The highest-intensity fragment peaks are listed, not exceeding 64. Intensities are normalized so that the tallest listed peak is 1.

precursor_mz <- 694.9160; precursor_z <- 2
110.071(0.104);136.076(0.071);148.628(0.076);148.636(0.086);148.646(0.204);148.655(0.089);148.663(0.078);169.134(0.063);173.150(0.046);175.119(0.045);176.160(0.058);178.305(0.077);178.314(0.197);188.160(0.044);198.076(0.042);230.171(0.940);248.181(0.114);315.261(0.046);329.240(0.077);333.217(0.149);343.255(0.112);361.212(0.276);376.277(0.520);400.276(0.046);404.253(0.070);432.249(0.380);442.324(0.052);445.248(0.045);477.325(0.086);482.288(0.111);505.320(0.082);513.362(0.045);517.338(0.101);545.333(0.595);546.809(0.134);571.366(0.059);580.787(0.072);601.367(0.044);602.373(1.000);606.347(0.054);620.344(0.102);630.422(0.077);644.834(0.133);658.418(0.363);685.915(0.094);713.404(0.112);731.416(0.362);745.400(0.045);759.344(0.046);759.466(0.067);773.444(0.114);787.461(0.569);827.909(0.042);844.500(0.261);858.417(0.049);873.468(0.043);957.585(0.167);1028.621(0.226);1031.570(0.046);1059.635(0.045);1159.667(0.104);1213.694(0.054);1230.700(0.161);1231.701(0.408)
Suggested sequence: (tmt)-MALIEPEK(tmt) (almost certain)
Mods: a TMT 6/10/11-plex tag on the N-terminus and a TMT 6/10/11-plex tag on K8
Elemental formula: C57[13C]8H111N11[15N]2O17S
Precursor error: +1.7 ppm
Cleavages seen: 7 of 7
Measured neutral mass: 1387.817 Da
Residues whose order the peaks leave open: none
Fragment ions:
602.37  y3
230.17  intact tag
545.33  b3
787.46  b5
376.28  y1
432.25  b2
658.42  b4
731.42  y4
361.21  b1
844.50  y5
1028.62  y7
957.59  y6
333.22  a1
713.40  y4-H2O
517.34  a3
685.92  parent-H2O++
505.32  y2
630.42  a4
404.25  a2
759.47  a5

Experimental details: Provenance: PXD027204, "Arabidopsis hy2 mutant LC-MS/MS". Origin (species): Arabidopsis thaliana. Experimental condition: strain: Col-4; material: seedlings; genotype: wild type; medium: half-strength Murashige and Skoog, 1% sucrose, agar; fraction: 5. Digestion of the proteins employed trypsin. The instrument was Orbitrap Fusion Lumos, and the fragmentation method was HCD.